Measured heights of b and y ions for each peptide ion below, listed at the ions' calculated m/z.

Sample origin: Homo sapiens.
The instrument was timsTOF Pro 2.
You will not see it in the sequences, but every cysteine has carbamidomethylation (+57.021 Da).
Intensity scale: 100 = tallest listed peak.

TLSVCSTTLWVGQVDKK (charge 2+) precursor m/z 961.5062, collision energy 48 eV
BEGIN PEAKS
275.21,49 <y2+>
302.17,47 <b3+>
390.23,84 <y3+>
489.30,57 <y4+>
561.27,48 <b5+>
617.36,71 <y5+>
674.38,43 <y6+>
749.35,100 <b7+>
773.45,88 <y7+>
850.40,39 <b8+>
959.53,79 <y8+>
963.48,91 <b9+>
1072.61,82 <y9+>
1149.56,40 <b10+>
1173.66,32 <y10+>
1248.63,10 <b11+>
1274.71,58 <y11+>
1361.74,35 <y12+>
1521.77,30 <y13+>
1647.80,46 <b15+>
END PEAKS

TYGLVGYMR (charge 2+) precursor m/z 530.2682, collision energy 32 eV
BEGIN PEAKS
265.12,28 <b2+>
306.16,31 <y2+>
322.14,31 <b3+>
435.22,18 <b4+>
469.22,30 <y3+>
526.24,78 <y4+>
625.31,73 <y5+>
738.40,32 <y6+>
795.42,100 <y7+>
958.48,35 <y8+>
END PEAKS

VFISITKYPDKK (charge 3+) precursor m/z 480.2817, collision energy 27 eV
BEGIN PEAKS
244.15,5 <y4++>
247.14,45 <b2+>
275.21,100 <y2+>
390.23,43 <y3+>
440.25,62 <y7++>
447.26,39 <b4+>
487.29,30 <y4+>
540.31,57 <y9++>
596.85,59 <y10++>
650.35,59 <y5+>
661.39,37 <b6+>
670.38,75 <y11++>
778.45,16 <y6+>
789.49,32 <b7+>
879.49,32 <y7+>
992.58,7 <y8+>
1079.61,56 <y9+>
END PEAKS